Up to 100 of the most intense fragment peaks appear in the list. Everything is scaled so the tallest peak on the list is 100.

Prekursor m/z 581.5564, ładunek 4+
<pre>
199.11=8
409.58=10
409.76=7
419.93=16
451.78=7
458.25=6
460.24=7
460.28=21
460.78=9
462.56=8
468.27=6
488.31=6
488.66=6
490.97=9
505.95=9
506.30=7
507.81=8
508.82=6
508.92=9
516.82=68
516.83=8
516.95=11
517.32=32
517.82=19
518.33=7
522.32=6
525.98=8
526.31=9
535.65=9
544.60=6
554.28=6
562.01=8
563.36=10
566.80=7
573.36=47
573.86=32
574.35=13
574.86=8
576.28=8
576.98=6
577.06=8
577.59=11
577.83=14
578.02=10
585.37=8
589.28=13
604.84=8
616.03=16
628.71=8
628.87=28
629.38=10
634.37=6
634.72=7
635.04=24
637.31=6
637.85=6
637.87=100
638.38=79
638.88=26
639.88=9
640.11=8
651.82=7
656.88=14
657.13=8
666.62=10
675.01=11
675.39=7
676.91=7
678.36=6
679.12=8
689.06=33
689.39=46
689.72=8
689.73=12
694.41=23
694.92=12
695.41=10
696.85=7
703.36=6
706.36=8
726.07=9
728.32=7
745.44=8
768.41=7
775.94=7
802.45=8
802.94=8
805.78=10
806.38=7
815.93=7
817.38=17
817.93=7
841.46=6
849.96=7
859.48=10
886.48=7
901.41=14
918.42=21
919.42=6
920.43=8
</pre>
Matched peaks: 516.82 (y9++) | 573.36 (y10++) | 637.87 (y11++) | 689.39 (y18+++) | 589.28 (b5-H2O) | 817.38 (b7-H2O) | 918.42 (b8-H2O)
Candidate: EEYGKIDTIEIITDRQSGKK, 0.99
Modifications: none
Monoisotopic mass: 2322.2067 Da
Matched intensity: 24%
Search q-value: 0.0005
Protein: Heterogeneous nuclear ribonucleoproteins A2/B1 (HNRNPA2B1, P22626)
Residues: 133-152
Taxon: Homo sapiens
Neutral mass: 2322.196 Da
Termini: one end was not made by the enzyme

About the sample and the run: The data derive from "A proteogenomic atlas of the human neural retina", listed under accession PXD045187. Sample: Homo sapiens. Protease used: chymotrypsin. Instrument for these spectra: timsTOF Pro 2. Expect fragment mass errors of up to 0.5 m/z.